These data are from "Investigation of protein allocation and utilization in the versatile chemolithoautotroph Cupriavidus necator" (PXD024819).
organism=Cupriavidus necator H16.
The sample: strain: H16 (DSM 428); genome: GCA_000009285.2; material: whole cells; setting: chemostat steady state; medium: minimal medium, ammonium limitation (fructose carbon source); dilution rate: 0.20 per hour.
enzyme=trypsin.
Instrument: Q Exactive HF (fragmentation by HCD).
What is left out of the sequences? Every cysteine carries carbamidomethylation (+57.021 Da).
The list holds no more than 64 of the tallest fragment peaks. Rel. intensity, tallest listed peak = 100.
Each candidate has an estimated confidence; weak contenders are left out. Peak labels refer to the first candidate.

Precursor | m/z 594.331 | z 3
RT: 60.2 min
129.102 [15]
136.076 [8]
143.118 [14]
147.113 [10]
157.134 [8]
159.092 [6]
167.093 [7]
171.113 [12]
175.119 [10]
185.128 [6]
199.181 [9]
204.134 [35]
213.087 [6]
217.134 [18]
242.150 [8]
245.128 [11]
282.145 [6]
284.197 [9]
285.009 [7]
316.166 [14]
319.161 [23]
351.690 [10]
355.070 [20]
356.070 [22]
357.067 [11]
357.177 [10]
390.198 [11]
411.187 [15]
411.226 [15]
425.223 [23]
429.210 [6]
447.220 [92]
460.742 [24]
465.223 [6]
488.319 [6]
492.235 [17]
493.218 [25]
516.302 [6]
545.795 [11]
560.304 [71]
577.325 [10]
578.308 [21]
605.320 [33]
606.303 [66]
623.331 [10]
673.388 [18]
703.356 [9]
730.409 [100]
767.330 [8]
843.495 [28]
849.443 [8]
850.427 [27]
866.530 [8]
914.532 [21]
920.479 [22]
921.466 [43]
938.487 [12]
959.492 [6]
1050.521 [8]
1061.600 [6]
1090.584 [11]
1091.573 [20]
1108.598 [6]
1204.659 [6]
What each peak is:
y1 +K 147.113
y2 +G 204.134
y3 +D 319.161
y4 +A 390.198
y5 +G 447.220
y6 +L 560.304
y7 +L 673.388
y8 +G 730.409
y9 +L 843.495
y10 +A 914.532
y11 +F 1061.600
b5 623.331
b8 +PFA 938.487
b10 +LG 1108.598
y1-H2O 129.102
y5-H2O 429.210
b4-H2O 492.235
b4-NH3 493.218
b5-H2O 605.320
b5-NH3 606.303
b6-NH3 703.356
b6-H2O(2+) 351.690
b7-H2O 849.443
b7-NH3 850.427
b7-H2O(2+) 425.223
b8-H2O 920.479
b8-NH3 921.466
b8-H2O(2+) 460.742
b10-H2O 1090.584
b10-NH3 1091.573
b10-H2O(2+) 545.795
b11-NH3 1204.659
int(LG-CO) 143.118
int(AL-CO) 157.134
int(LG) 171.113
int(AL) 185.128
int(PF-CO) 217.134
int(ALG) 242.150
int(PF) 245.128
int(LGL) 284.197
int(PFA) 316.166
int(LGAD) 357.177
Shortlist:
  QPFHIPFALGLLGADGK [99%]
Chemical formula: C85H129N21O21
Monoisotopic mass: 1779.9672 Da
Share of listed intensity explained: 81%
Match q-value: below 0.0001
Species: Cupriavidus necator
Precursor neutral mass: 1779.971 Da